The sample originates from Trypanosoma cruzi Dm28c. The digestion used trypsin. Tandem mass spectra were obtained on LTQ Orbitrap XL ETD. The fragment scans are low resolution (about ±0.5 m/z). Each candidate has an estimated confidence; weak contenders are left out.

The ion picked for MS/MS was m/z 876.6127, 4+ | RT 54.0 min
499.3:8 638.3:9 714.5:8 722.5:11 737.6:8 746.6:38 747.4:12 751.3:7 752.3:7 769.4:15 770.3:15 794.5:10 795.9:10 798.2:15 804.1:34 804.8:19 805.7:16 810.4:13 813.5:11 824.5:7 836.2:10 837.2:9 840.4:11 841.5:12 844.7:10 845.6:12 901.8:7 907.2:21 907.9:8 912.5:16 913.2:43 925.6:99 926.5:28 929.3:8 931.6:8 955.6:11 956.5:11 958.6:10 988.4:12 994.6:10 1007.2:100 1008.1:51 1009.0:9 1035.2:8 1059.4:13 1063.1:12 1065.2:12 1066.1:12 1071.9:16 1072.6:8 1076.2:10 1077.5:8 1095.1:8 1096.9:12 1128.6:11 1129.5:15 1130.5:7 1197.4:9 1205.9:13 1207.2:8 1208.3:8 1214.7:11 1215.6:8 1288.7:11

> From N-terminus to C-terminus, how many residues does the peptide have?
30 residues in total.

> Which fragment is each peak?
798.2 y7, 1059.4 y9 +TC[Carbamidomethyl], 722.5 y13(2+), 925.6 y17(2+), 1007.2 y18(2+) +Y, 1071.9 y19(2+) +E, 1128.6 y20(2+) +N, 1214.7 y22(2+) +GD, 638.3 b5, 929.3 b7 +MC[Carbamidomethyl], 1076.2 b8 +F, 804.1 y14(2+) or y22-H2O(3+)

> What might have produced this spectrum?
TDFC[Carbamidomethyl]NMC[Carbamidomethyl]FGDNEYDGAYAIEATC[Carbamidomethyl]HATDKVK
Assignment confidence: 99%

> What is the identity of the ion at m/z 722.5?
m/z 722.5 = y13(2+); the last 13 residues (AIEATCHATDKVK), charge 2+.

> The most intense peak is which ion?
m/z 1007.2, ion y18(2+), the last 18 residues (YDGAYAIEATCHATDKVK), charge 2+.

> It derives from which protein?
Methyltransferase (TCDM_08293, V5D8K9), residues 31 to 60.

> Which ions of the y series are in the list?
y7, y9, y13, y17, y18, y19, y20 and y22.